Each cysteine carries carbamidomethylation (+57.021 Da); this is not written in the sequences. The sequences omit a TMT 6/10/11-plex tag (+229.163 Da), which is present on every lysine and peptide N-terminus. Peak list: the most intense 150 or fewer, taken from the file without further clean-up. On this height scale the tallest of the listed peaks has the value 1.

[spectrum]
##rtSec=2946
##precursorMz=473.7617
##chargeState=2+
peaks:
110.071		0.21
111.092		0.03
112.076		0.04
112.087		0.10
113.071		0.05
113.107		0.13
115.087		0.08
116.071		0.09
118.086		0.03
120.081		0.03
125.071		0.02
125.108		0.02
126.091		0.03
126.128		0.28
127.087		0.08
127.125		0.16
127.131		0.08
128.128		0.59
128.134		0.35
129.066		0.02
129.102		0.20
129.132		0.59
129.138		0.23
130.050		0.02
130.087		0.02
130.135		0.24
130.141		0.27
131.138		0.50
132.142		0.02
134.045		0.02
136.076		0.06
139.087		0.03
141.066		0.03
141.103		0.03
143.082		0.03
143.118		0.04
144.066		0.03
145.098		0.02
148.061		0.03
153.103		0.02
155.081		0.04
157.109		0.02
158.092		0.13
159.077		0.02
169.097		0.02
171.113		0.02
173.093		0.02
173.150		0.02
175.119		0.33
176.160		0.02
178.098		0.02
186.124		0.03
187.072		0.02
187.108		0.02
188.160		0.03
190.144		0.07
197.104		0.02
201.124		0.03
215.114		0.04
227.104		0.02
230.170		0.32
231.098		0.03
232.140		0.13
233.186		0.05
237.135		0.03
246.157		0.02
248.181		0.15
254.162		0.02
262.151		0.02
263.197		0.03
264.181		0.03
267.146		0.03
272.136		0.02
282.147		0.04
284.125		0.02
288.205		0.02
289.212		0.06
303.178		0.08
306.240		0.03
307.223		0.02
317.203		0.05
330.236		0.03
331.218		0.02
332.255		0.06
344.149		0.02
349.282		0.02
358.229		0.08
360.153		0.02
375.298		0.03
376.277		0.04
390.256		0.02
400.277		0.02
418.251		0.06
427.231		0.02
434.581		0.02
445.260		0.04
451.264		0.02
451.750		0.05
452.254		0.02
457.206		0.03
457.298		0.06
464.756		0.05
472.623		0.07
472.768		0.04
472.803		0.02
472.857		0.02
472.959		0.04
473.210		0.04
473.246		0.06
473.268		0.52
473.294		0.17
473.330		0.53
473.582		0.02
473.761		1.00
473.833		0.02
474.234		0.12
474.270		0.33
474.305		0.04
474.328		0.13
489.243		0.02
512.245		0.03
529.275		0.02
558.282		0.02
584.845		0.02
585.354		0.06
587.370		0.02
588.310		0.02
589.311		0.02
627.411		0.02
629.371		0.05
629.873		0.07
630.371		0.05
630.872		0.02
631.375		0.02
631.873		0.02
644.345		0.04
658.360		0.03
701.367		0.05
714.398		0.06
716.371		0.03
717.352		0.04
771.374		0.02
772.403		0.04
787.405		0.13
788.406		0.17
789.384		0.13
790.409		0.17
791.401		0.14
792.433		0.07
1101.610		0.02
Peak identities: 175.119 y1 +R, 246.157 y2 +A, 303.178 y3 +G, 529.275 y5 +PE, 317.203 b1 +S, 418.251 b2 +T, 644.345 b4 +PE, 701.367 b5 +G, 772.403 b6 +A, 157.109 y1-H2O, 158.092 y1-NH3, 512.245 y5-NH3, 390.256 a2, 464.756 p-H2O²⁺, 473.761 p²⁺, 112.087 imm R-NH3, 230.170 tag ion, 126.128 reporter, 127.125 reporter, 127.131 reporter, 128.128 reporter, 128.134 reporter, 129.132 reporter, 129.138 reporter, 130.135 reporter, 130.141 reporter, 131.138 reporter, 132.142 reporter 13C, 474.270 p²⁺ 13C
Top hit: STPEGAR
Match probability: 99%
Mods: only the fixed ones | Chemical formula: C36[13C]4H68N11[15N]O14 | Calculated monoisotopic mass: 945.5082 Da | Precursor error: +0.6 ppm | Share of listed intensity explained: 48% | Bonds covered: 5 of 6 | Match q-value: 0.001

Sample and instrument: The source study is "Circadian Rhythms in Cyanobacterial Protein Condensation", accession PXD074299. Organism(s): Synechococcus elongatus PCC 7942 = FACHB-805. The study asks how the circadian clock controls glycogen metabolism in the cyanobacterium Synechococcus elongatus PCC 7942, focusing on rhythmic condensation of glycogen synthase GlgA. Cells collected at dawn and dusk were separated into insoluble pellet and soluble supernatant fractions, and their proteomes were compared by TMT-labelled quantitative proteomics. Experimental condition: strain: PCC 7942; time: dawn; extract: insoluble pellet fraction. The proteins had been digested by trypsin. The fragmentation method was HCD, and the measurements were made on Orbitrap Fusion Lumos.